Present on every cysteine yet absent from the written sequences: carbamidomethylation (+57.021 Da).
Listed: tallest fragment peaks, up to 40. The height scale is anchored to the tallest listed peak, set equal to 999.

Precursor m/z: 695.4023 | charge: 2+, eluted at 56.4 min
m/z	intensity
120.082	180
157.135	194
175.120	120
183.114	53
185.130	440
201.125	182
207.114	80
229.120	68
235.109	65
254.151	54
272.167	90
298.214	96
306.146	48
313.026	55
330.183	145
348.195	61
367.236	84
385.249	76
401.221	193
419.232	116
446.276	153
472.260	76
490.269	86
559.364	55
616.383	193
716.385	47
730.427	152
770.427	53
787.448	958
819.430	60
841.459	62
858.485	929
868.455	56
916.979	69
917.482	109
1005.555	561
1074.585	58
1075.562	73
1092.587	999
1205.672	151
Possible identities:
* LAISFAGNGLSALR	very strong, 99%
Calculated monoisotopic mass: 1388.7776 Da
Cleavages seen: 10 of 13
Source protein: Defensin alpha 5 (DEFA5, Q01523)
Observed mass: 1388.790 Da
Residues the ladder does not order: L1-A2, S11-L13
Ion assignments: y1 +R at 175.120, y4 +SAL at 446.276, y5 +L at 559.364, y6 +G at 616.383, y7 +N at 730.427, y8 +G at 787.448, y9 +A at 858.485, y10 +F at 1005.555, y11 +S at 1092.587, y12 +I at 1205.672, b2 +LA at 185.130, b3 +I at 298.214, b4 +S at 385.249, y8-NH3 at 770.427, y9-NH3 at 841.459, y11-H2O at 1074.585, y11-NH3 at 1075.562, b4-H2O at 367.236, a2 at 157.135, internal IS-H2O at 183.114, internal IS at 201.125, internal SF-CO at 207.114, internal SF at 235.109, internal SFA at 306.146, internal ISF-H2O at 330.183, internal ISF at 348.195, internal AISF at 419.232, imm. F at 120.082

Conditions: The sample was sourced from Homo sapiens. Precursors were fragmented using HCD.